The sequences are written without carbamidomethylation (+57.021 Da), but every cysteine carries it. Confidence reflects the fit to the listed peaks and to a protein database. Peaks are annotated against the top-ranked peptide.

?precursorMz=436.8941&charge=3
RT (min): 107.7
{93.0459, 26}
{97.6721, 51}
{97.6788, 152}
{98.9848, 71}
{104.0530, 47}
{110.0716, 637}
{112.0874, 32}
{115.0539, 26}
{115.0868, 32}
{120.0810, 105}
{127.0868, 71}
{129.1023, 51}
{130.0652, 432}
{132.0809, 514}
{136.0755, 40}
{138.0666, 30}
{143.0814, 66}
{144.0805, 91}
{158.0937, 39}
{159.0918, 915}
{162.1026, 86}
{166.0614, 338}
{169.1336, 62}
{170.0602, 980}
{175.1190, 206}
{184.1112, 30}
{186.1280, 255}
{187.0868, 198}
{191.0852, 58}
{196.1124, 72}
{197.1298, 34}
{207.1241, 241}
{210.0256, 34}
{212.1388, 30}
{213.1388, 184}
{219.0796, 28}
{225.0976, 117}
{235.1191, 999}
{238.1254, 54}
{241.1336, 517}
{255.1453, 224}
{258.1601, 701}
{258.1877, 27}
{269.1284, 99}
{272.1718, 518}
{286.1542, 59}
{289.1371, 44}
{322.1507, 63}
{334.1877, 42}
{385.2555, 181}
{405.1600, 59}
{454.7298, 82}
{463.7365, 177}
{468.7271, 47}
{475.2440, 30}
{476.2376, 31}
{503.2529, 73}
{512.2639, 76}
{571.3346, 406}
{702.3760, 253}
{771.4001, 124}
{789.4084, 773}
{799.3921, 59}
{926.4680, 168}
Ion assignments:
m/z 175.1190: y1
m/z 272.1718: y2
m/z 385.2555: y3
m/z 571.3346: y4
m/z 702.3760: y5
m/z 789.4084: y6
m/z 926.4680: y7
m/z 463.7365: y7++
m/z 512.2639: y8++
m/z 286.1542: b2
m/z 158.0937: y1-NH3
m/z 255.1453: y2-NH3
m/z 771.4001: y6-H2O
m/z 454.7298: y7-H2O++
m/z 503.2529: y8-H2O++
m/z 258.1601: a2
m/z 169.1336: int. VP-CO
m/z 191.0852: int. SM-CO
m/z 197.1298: int. VP
m/z 207.1241: int. PH-CO
m/z 219.0796: int. SM
m/z 225.0976: int. HS
m/z 235.1191: int. PH
m/z 322.1507: int. PHS
m/z 334.1877: int. VPH
m/z 405.1600: int. SMW
m/z 104.0530: Imm-M
m/z 110.0716: Imm-H
m/z 112.0874: Imm-R-NH3
m/z 159.0918: Imm-W
Proposed sequence: WVPHSMWLPR
Probability correct: 0.99
Could also be: none close
Modifications: none; Monoisotopic mass: 1307.6597 Da; Precursor mass error: +0.6 ppm; Intensity explained: 60%; Cleavages seen: 8 of 9; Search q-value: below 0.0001; Organism: Leishmania tarentolae; Measured neutral mass: 1307.660 Da; Stretches of unproven order: W1-V2

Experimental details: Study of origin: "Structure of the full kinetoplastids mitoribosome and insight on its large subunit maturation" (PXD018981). The study covers Leishmania tarentolae and Trypanosoma cruzi cruzi. Digestion of the proteins employed trypsin. Spectra were recorded on Q Exactive using HCD fragmentation.